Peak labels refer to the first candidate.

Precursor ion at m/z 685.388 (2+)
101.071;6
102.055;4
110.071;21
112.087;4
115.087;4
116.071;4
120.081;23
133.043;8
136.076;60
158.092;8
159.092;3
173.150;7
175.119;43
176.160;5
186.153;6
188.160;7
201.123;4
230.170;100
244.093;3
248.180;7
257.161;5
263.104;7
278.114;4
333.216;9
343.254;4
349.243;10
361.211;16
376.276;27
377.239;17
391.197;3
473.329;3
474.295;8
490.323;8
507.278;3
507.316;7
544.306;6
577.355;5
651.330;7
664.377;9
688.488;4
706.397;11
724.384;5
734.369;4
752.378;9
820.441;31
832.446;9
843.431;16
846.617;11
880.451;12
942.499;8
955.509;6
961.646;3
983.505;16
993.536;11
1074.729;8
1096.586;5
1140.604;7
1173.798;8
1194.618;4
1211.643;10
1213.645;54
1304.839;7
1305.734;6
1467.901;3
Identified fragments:
230.170: whole tag
136.076: immonium Y
175.119: y1
820.441: b5
120.081: immonium F
377.239: b1
983.505: b6
880.451: y7
706.397: b4
993.536: y8
349.243: a1
664.377: y5
490.323: b2
158.092: y1-NH3
955.509: a6
1096.586: b7
257.161: y2-NH3
577.355: b3
102.055: immonium E
112.087: immonium R-NH3
391.197: NYL internal
Candidate peptides:
* [TMT6plex]-FISENYLVR | 0.99
Elemental formula: C61[13C]4H101N14[15N]O17
Monoisotopic mass: 1368.7604 Da
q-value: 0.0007
Source protein: Dedicator of cytokinesis protein 1 (DOCK1, Q14185)
Order not fixed by the main ion series: none

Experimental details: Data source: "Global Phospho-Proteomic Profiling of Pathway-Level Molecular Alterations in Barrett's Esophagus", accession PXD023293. Organism(s): Homo sapiens. Pilot study mapping proteome and phosphoproteome changes in Barrett's esophagus lesions versus paired adjacent normal squamous tissue and biopsies from non-Barrett's patients. Two cohorts of ten biopsies each (discovery, deeply fractionated; validation, shallow) were TMT-multiplexed, with phosphopeptide enrichment. Experimental condition: material: esophageal biopsy; multiplexed: Barrett's esophagus, paired adjacent normal and non-Barrett's control biopsies. Enzyme: trypsin. These spectra were measured on Q Exactive HF-X. Charge deconvolution was applied to those fragments whose charge was readable.